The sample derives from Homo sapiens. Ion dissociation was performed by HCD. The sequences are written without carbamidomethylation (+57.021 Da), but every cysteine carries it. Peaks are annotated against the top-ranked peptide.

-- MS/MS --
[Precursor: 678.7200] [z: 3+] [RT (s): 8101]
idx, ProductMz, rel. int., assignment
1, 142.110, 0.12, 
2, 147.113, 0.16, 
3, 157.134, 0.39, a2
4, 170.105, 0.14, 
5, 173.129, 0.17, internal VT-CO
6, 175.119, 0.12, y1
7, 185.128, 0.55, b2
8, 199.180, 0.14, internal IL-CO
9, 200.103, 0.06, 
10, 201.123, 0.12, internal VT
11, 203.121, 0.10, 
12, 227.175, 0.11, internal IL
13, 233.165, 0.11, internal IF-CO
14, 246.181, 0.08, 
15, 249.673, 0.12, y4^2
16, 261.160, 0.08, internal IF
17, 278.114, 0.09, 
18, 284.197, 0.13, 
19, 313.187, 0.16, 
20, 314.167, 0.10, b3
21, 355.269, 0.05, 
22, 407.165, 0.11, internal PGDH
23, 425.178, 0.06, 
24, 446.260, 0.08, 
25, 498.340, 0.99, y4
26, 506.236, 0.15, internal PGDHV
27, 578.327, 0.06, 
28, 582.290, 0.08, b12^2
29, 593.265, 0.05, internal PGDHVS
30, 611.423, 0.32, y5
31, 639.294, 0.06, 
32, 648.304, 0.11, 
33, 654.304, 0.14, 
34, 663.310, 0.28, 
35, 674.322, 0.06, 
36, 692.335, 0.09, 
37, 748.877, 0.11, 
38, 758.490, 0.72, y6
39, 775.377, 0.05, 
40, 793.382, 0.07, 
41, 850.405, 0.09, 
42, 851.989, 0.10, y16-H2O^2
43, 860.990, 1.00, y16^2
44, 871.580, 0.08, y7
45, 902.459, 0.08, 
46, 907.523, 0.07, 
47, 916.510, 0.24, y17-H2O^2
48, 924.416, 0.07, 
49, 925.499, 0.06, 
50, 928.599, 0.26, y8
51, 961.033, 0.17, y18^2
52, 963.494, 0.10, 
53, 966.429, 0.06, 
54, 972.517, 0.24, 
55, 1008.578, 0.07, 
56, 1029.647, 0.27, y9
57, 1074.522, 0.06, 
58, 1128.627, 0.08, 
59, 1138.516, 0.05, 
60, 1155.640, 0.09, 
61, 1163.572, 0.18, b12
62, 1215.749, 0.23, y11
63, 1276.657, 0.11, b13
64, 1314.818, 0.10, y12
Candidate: IAQ[Deamidated]PGDHVSVTGIFLPILR [high]
Mods: deamidation on Q3; Molecular formula: C94H152N24O26; Matched intensity: 68%; Protein's organism: Homo sapiens; Neutral mass: 2033.138 Da